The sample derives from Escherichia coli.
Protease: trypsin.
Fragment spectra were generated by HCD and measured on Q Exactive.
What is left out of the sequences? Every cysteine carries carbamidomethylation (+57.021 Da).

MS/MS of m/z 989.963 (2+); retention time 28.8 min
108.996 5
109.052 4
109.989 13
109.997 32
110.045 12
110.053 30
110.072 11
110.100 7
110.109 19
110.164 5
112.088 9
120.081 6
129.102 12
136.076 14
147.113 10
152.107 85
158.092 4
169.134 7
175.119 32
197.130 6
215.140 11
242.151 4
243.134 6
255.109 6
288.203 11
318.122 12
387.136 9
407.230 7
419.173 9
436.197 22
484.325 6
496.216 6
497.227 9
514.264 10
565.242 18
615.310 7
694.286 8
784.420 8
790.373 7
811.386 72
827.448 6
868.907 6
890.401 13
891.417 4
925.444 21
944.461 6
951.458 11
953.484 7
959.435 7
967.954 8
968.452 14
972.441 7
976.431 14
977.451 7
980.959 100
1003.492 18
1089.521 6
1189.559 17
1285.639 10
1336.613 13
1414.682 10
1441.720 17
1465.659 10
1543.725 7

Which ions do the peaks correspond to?
m/z 175.119: y1+
m/z 436.197: y3+
m/z 565.242: y4+
m/z 694.286: y5+
m/z 890.401: y6+
m/z 1003.492: y7+
m/z 1189.559: y9+
m/z 1336.613: y10+
m/z 1465.659: y11+
m/z 811.386: y12++
m/z 868.907: y13++
m/z 925.444: y14++
m/z 243.134: b2+
m/z 514.264: b4+
m/z 790.373: b6+
m/z 976.431: b8+
m/z 1089.521: b9+
m/z 1285.639: b10+
m/z 1414.682: b11+
m/z 1543.725: b12+
m/z 158.092: y1-NH3+
m/z 318.122: y2-NH3+
m/z 419.173: y3-NH3+
m/z 497.227: b4-NH3+
m/z 215.140: a2+
m/z 980.959: parent-H2O++
m/z 112.088: immonium R-NH3
m/z 120.081: immonium F

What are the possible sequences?
ELDREFGELK[+68.0262]EETCR
Posterior probability: 0.99